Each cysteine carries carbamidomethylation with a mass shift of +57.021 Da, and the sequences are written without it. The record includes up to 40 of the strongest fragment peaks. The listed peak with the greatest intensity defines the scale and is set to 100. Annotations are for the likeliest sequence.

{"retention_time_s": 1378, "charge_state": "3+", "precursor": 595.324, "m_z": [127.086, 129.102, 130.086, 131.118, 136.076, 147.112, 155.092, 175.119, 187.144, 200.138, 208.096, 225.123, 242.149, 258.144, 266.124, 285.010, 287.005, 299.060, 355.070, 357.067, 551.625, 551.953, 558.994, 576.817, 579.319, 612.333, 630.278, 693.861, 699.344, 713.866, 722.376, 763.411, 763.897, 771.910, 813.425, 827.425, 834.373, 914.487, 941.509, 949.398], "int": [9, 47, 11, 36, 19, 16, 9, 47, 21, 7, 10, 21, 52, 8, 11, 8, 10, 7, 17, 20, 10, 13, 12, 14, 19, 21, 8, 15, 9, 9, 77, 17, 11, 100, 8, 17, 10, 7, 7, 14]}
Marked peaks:
m/z 136.08: imm. Y
m/z 175.12: y(1)
m/z 225.12: b(2)-NH3
m/z 242.15: b(2)
m/z 266.12: internal AGH
m/z 576.82: y(9)++
m/z 612.33: y(10)++
m/z 693.86: y(11)++
m/z 713.87: y(12)-NH3++
m/z 722.38: y(12)++
m/z 771.91: y(13)++
m/z 813.43: y(6)-NH3
m/z 827.43: y(14)-NH3++
m/z 941.51: y(7)-NH3
Candidates:
1. LQVGYAGHKQEELRR, probability 0.90
Mods: none | Elemental formula: C77H126N26O23 | Calculated mass: 1782.9489 Da | Cleavages seen: 6 of 14 | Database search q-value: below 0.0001

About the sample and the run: Derived from Dreissena polymorpha. The digesting enzyme was trypsin. The measurements were made on Q Exactive.